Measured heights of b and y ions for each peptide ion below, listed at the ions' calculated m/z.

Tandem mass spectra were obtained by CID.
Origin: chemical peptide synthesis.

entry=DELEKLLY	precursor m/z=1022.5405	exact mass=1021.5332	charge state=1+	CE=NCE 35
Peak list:
358.161 = 40 <b3>
487.203 = 170 <b4>
536.344 = 50 <y4>
615.298 = 120 <b5>
665.387 = 30 <y5>
728.383 = 609 <b6>
778.471 = 40 <y6>
841.467 = 999 <b7>
907.513 = 50 <y7>
$$$$

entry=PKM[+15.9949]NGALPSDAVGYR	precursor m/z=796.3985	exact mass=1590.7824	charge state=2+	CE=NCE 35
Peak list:
395.204 = 65 <y3>
487.233 = 22 <b4>
494.272 = 22 <y4>
565.309 = 326 <y5>
615.292 = 87 <b6>
680.336 = 22 <y6>
683.825 = 43 <y13++>
728.376 = 391 <b7>
747.872 = 87 <y14++>
767.368 = 43 <y7>
864.421 = 999 <y8>
977.505 = 282 <y9>
1027.488 = 152 <b10>
1048.542 = 87 <y10>
1105.564 = 87 <y11>
1197.593 = 43 <b12>
1219.607 = 130 <y12>
1366.642 = 87 <y13>
1417.678 = 43 <b14>
$$$$

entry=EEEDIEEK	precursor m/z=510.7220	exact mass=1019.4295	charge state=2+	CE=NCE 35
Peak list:
147.113 = 21 <y1>
259.092 = 43 <b2>
276.155 = 322 <y2>
381.679 = 86 <y6++>
388.135 = 43 <b3>
405.198 = 999 <y3>
446.201 = 86 <y7++>
518.282 = 150 <y4>
616.246 = 43 <b5>
633.309 = 258 <y5>
745.289 = 398 <b6>
762.352 = 129 <y6>
874.331 = 140 <b7>
891.394 = 32 <y7>
$$$$

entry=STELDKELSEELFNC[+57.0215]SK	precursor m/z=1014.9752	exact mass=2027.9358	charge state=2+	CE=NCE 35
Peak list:
318.130 = 20 <b3>
394.175 = 80 <y3>
431.214 = 30 <b4>
458.735 = 10 <b8++>
502.251 = 10 <b9++>
508.218 = 240 <y4>
513.732 = 30 <y8++>
546.241 = 130 <b5>
557.248 = 10 <y9++>
566.772 = 20 <b10++>
613.790 = 20 <y10++>
631.293 = 10 <b11++>
655.287 = 340 <y5>
674.336 = 70 <b6>
687.835 = 30 <b12++>
742.359 = 290 <y12++>
761.370 = 30 <b13++>
768.371 = 420 <y6>
799.872 = 80 <y13++>
803.378 = 390 <b7>
818.391 = 20 <b14++>
856.414 = 270 <y14++>
897.413 = 460 <y7>
898.406 = 200 <b15++>
916.462 = 460 <b8>
920.935 = 130 <y15++>
941.922 = 120 <b16++>
971.459 = 170 <y16++>
1003.494 = 220 <b9>
1026.456 = 190 <y8>
1113.488 = 999 <y9>
1132.537 = 200 <b10>
1226.572 = 829 <y10>
1261.579 = 170 <b11>
1355.615 = 699 <y11>
1374.663 = 270 <b12>
1483.710 = 320 <y12>
1521.732 = 230 <b13>
1598.737 = 190 <y13>
1635.775 = 110 <b14>
1711.821 = 20 <y14>
1795.805 = 60 <b15>
1882.838 = 50 <b16>
$$$$

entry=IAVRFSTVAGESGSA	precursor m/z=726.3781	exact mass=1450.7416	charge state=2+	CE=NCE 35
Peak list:
284.197 = 20 <b3>
321.140 = 80 <y4>
388.227 = 10 <b7++>
440.298 = 70 <b4>
450.183 = 40 <y5>
501.790 = 40 <b10++>
507.205 = 240 <y6>
566.311 = 180 <b11++>
578.242 = 619 <y7>
584.783 = 50 <y12++>
587.366 = 150 <b5>
609.828 = 210 <b12++>
634.318 = 180 <y13++>
638.338 = 170 <b13++>
669.836 = 190 <y14++>
674.398 = 150 <b6>
677.310 = 180 <y8>
681.854 = 999 <b14++>
775.446 = 130 <b7>
778.358 = 70 <y9>
865.390 = 50 <y10>
874.515 = 889 <b8>
945.552 = 470 <b9>
1002.573 = 90 <b10>
1012.458 = 70 <y11>
1131.616 = 410 <b11>
1168.559 = 30 <y12>
1218.648 = 60 <b12>
1275.669 = 20 <b13>
$$$$

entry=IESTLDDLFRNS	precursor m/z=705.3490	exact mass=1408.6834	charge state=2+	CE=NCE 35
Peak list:
243.134 = 161 <b2>
330.166 = 97 <b3>
431.214 = 64 <b4>
490.246 = 64 <y8++>
523.262 = 161 <y4>
540.770 = 64 <y9++>
544.298 = 226 <b5>
584.286 = 226 <y10++>
595.806 = 129 <b10++>
636.346 = 161 <y5>
648.807 = 258 <y11++>
652.828 = 129 <b11++>
659.325 = 387 <b6>
751.373 = 419 <y6>
866.400 = 999 <y7>
887.436 = 32 <b8>
979.484 = 290 <y8>
1034.504 = 32 <b9>
1080.532 = 193 <y9>
1167.564 = 741 <y10>
1190.605 = 64 <b10>
$$$$

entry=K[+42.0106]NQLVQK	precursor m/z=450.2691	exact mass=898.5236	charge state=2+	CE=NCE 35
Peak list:
147.113 = 609 <y1>
244.166 = 100 <y4++>
263.653 = 20 <b4++>
275.171 = 849 <y2>
285.156 = 739 <b2>
308.195 = 20 <y5++>
313.187 = 130 <b5++>
365.216 = 160 <y6++>
374.240 = 849 <y3>
377.216 = 70 <b6++>
413.214 = 559 <b3>
487.324 = 619 <y4>
526.298 = 729 <b4>
615.382 = 969 <y5>
625.367 = 999 <b5>
729.425 = 480 <y6>
753.425 = 969 <b6>
$$$$

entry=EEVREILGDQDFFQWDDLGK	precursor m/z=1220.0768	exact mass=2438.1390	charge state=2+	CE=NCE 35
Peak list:
432.245 = 160 <y4>
514.262 = 50 <b4>
547.272 = 90 <y5>
643.305 = 60 <b5>
716.341 = 20 <b12++>
733.352 = 190 <y6>
756.389 = 110 <b6>
757.333 = 40 <y12++>
785.844 = 10 <y13++>
842.386 = 20 <y14++>
853.905 = 20 <b14++>
861.410 = 90 <y7>
869.473 = 260 <b7>
926.494 = 90 <b8>
946.944 = 20 <b15++>
963.449 = 20 <y16++>
1008.479 = 220 <y8>
1041.521 = 999 <b9>
1061.971 = 20 <b17++>
1091.034 = 779 <y18++>
1118.513 = 30 <b18++>
1147.024 = 80 <b19++>
1155.547 = 869 <y9>
1169.580 = 130 <b10>
1270.574 = 110 <y10>
1284.607 = 599 <b11>
1398.632 = 460 <y11>
1431.675 = 190 <b12>
1513.659 = 50 <y12>
1570.681 = 220 <y13>
1578.743 = 250 <b13>
1683.765 = 140 <y14>
1706.802 = 260 <b14>
1796.849 = 30 <y15>
1892.881 = 120 <b15>
1925.892 = 20 <y16>
$$$$

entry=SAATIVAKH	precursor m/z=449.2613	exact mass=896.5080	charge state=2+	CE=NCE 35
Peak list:
156.077 = 842 <y1>
159.076 = 180 <b2>
230.114 = 180 <b3>
284.172 = 146 <y2>
331.161 = 168 <b4>
334.708 = 180 <y6++>
355.209 = 281 <y3>
370.227 = 999 <y7++>
371.727 = 79 <b8++>
405.745 = 236 <y8++>
454.277 = 157 <y4>
543.314 = 135 <b6>
567.361 = 471 <y5>
614.351 = 135 <b7>
668.409 = 382 <y6>
739.446 = 281 <y7>
742.446 = 337 <b8>
$$$$